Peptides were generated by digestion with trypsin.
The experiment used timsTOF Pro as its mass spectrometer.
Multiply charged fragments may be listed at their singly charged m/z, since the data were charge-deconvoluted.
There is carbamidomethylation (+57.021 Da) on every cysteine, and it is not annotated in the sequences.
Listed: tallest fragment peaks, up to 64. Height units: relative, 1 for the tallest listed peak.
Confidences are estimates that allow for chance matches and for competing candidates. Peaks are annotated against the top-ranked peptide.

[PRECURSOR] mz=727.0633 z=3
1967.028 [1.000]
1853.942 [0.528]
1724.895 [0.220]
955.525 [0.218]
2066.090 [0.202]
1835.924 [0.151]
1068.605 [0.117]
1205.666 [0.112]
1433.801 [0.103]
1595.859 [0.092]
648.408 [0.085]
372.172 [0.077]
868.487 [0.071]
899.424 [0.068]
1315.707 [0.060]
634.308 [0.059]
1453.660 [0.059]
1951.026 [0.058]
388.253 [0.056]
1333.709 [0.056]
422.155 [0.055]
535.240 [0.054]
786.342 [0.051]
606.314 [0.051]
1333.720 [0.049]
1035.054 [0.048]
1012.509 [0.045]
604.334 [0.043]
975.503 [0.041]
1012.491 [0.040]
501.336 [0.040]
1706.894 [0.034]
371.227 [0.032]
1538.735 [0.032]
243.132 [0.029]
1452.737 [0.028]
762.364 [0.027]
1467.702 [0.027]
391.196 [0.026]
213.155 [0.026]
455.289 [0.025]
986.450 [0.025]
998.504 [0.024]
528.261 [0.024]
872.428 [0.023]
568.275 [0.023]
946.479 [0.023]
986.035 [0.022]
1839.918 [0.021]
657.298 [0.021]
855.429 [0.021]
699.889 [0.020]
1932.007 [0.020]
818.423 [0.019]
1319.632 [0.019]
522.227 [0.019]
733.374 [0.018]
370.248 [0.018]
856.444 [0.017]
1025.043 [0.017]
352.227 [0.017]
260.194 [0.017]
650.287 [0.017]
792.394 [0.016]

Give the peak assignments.
260.194 is y2 +LK; 388.253 is y3 +Q; 501.336 is y4 +L; 648.408 is y5 +F; 868.487 is y7 +GY; 955.525 is y8 +S; 1068.605 is y9 +L; 1205.666 is y10 +H; 1333.720 is y11 +Q; 1595.859 is y13 +YV; 1724.895 is y14 +E; 1853.942 is y15 +E; 1967.028 is y16 +I; 2066.090 is y17 +V; 455.289 is b4; 371.227 is y3-17; 1315.707 is y11-18; 1706.894 is y14-18; 1835.924 is y15-18; 975.503 is y16-17(2+); 1025.043 is y17-17(2+); 243.132 is IE internal; 391.196 is YVQ internal; 422.155 is EEY internal; 535.240 is IEEY internal

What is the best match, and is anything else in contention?
- IVIEEYVQHLSGYFLQLK (near certain, 99%)